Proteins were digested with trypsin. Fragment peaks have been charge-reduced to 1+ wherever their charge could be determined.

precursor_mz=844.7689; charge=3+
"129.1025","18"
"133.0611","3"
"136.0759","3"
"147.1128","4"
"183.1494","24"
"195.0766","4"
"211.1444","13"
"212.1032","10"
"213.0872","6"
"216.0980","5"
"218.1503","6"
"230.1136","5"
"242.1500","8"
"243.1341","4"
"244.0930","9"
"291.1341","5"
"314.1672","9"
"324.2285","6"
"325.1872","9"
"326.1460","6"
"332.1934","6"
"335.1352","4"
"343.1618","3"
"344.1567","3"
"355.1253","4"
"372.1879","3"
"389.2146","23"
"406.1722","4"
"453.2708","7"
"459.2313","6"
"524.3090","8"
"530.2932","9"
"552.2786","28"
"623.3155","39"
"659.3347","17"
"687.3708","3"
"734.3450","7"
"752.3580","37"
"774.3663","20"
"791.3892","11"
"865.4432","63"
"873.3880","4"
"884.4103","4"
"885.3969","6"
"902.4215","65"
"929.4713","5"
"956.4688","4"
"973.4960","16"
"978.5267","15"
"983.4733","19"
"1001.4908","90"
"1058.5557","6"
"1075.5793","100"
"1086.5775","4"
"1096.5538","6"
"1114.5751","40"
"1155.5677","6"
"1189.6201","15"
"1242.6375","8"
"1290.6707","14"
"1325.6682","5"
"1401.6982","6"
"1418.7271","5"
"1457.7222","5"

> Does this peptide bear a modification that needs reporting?
No reportable modification.

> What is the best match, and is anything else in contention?
KSGGSLEDQVIQTNPILEAYGNAK
Conf.: 99%
Competing matches: n/a

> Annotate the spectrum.
1075.5793 = y10+ | 1001.4908 = b10+ | 902.4215 = b9+ | 865.4432 = y8+ | 1114.5751 = b11+ | 623.3155 = y6+ | 752.3580 = y7+ | 552.2786 = y5+ | 183.1494 = internal PI-CO | 389.2146 = y4+ | 774.3663 = b8+ | 983.4733 = b10-H2O+ | 129.1025 = y1-H2O+ | 659.3347 = b7+ | 973.4960 = a10+ | 1189.6201 = y11+ | 978.5267 = y9+ | 1290.6707 = y12+ | 211.1444 = internal PI | 212.1032 = internal NP | 325.1872 = internal NPI | 530.2932 = b6+ | 244.0930 = internal DQ | 242.1500 = internal IQ | 1242.6375 = b12+ | 524.3090 = internal PILEA | 734.3450 = y7-H2O+ | 453.2708 = internal PILE | 218.1503 = y2+ | 1058.5557 = y19++ | 885.3969 = b9-NH3+ | 326.1460 = internal QTN-H2O | 1401.6982 = y13-NH3+ | 324.2285 = internal PIL | 332.1934 = y3+ | 1457.7222 = b14+ | 1418.7271 = y13+ | 230.1136 = internal QT | 216.0980 = internal TN | 1325.6682 = b13-H2O+ | 884.4103 = b9-H2O+ | 243.1341 = internal LE | 1086.5775 = a11+ | 406.1722 = internal AYGN | 335.1352 = internal YGN | 147.1128 = y1+ | 687.3708 = internal PILEAY | 372.1879 = y4-NH3+ | 344.1567 = internal QTN | 343.1618 = internal DQV | 136.0759 = imm(Y)

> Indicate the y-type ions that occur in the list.
y1, y2, y3, y4, y5, y6, y7, y8, y9, y10, y11, y12, y13 and y19.

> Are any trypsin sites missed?
Missed cleavages: 1; C-terminal to K1.